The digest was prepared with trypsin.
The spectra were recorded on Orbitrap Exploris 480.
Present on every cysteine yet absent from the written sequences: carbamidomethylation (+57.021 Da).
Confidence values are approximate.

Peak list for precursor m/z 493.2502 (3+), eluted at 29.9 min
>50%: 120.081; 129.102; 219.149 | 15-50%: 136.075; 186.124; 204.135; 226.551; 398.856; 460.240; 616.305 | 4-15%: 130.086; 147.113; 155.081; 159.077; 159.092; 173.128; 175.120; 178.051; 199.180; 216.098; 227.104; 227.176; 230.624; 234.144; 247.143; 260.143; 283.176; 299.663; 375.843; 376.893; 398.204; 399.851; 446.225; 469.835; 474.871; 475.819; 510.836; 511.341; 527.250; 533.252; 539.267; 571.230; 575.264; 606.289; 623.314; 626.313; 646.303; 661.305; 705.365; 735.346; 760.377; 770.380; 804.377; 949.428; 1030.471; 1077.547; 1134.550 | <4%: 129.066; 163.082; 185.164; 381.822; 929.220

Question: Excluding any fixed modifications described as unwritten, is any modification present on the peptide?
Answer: No, there is none to report.

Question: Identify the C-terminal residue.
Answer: Lysine, K.

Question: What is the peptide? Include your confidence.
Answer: FVPGKDEVICEGK [99%]

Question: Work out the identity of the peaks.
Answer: 120.081 = immonium F, 129.102 = y1-H2O, 219.149 = a2, 616.305 = y11(2+), 204.135 = y2, 186.124 = y2-H2O, 949.428 = y8, 247.143 = b2, 147.113 = y1, 1134.550 = y10, 606.289 = y5, 130.086 = y1-NH3, 398.204 = internal PGKD, 527.250 = internal PGKDE, 626.313 = internal PGKDEV, 705.365 = y6, 283.176 = internal PGK, 539.267 = y9(2+)

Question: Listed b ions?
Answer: b2.

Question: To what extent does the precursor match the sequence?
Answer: Error in ppm: +0.3 (calculated m/z 493.2500).

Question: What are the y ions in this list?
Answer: y1, y2, y5, y6, y8, y9, y10 and y11.